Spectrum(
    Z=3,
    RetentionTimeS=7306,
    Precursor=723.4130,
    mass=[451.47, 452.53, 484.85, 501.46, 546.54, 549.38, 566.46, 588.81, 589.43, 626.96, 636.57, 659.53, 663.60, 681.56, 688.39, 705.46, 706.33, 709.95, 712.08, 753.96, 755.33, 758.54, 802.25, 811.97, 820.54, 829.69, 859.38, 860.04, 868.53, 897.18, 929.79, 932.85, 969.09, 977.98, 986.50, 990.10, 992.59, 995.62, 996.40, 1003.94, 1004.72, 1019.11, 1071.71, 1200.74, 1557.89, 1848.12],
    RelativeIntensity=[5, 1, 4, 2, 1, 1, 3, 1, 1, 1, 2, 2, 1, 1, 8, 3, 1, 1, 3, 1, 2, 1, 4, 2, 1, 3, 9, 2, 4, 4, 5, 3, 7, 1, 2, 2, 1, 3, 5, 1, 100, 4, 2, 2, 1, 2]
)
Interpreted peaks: 451.47 is y1; 566.46 is y2; 484.85 is y5(2+); 868.53 is y12(2+); 897.18 is y13(2+); 829.69 is b6; 802.25 is b12(2+); 859.38 is b13(2+) or y12-H2O(2+); 452.53 is y1 13C
Sequences that fit: {"[TMTpro]-AGLLGLLEEMRDDK[TMTpro]": "99%"}
Modified residues: a TMTpro tag on the N-terminus and a TMTpro tag on K14 | Chemical formula: C82[13C]14H164N20[15N]4O29S | Theoretical neutral mass: 2167.2168 Da | Error: +0.2 ppm | Share of listed intensity explained: 17%

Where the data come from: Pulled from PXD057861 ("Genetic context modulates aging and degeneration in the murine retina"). Derived from Mus musculus. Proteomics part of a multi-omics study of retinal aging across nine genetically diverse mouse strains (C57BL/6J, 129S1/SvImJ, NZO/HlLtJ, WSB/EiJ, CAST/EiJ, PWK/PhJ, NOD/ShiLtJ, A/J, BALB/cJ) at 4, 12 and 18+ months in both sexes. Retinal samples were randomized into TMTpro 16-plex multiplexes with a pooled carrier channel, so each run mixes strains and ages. The sample: material: retina; mixed conditions: nine mouse strains at 4, 12 and 18 months, both sexes, plus pooled carrier channel. enzyme=trypsin. For these measurements the instrument was Orbitrap Eclipse and fragmentation was done by CID. Fragment masses are of low resolution, good to about 0.5 m/z.